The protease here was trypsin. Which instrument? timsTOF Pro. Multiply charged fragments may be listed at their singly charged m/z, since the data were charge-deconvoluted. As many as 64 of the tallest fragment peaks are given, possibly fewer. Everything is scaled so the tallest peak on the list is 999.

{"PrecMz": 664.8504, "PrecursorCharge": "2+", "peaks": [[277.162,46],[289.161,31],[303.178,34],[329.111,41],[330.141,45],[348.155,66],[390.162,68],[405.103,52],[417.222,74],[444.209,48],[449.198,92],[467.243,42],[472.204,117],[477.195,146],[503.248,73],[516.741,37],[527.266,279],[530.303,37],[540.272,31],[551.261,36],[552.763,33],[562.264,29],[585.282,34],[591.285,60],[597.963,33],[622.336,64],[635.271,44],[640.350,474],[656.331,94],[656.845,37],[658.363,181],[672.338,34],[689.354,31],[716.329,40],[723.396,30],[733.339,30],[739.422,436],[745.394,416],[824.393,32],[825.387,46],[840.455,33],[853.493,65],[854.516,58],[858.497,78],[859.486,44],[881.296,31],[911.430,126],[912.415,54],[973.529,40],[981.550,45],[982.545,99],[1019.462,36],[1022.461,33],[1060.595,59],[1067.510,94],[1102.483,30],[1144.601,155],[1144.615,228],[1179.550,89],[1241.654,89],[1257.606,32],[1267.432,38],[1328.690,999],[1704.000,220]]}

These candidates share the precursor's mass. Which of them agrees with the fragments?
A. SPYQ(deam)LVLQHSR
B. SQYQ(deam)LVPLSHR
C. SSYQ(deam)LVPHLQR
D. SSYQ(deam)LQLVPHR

Selected: A, SPYQ(deam)LVLQHSR. Count the b and y ions that match: 9 for A, 1 for B, 2 for C and 1 for D.

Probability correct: 0.99
Fragment ions:
- b(3)-H2O+, 330.141
- b(3)+, 348.155
- b(4)+, 477.195
- internal-PYQ(deam)L, 503.248
- y(4)+, 527.266
- y(5)-H2O+, 622.336
- y(5)+, 640.350
- precursor-NH3++, 656.331
- b(6)+, 689.354
- y(6)+, 739.422
- y(8)+, 981.550
- y(9)+, 1144.615
- y(10)+, 1241.654
- precursor+, 1328.690